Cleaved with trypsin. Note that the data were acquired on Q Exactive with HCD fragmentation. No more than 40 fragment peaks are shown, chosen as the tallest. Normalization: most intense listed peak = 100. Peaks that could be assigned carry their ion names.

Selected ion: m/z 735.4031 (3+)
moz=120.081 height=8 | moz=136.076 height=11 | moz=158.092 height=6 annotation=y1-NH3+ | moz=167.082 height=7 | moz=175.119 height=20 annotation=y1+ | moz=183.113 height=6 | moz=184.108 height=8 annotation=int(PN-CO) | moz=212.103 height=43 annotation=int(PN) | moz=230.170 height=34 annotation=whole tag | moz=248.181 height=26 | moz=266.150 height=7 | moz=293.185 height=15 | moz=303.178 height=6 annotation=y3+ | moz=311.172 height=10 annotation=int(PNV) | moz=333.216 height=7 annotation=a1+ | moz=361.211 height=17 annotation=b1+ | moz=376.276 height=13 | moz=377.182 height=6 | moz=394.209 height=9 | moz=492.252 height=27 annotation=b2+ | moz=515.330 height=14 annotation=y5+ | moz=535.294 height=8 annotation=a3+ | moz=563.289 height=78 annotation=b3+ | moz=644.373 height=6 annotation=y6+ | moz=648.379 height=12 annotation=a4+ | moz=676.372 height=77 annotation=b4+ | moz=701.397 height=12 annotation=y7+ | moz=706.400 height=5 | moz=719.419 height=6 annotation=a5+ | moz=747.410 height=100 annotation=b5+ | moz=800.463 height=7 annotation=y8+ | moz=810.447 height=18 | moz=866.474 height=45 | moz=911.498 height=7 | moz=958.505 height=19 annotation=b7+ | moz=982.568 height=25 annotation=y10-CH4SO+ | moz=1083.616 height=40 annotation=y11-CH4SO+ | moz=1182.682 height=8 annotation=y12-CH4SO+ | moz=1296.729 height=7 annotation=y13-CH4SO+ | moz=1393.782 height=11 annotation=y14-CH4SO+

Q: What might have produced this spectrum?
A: (+229.16)-MMAIAPNVTVM(+15.99)VGELVGAR
Probability: 90%

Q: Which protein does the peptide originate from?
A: Nucleolar protein 58 (NOP58, Q9Y2X3), residues 279 to 297.

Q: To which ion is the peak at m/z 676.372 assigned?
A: The signal at m/z 676.372 is annotated b4+: the first 4 residues (MMAI), charge 1+.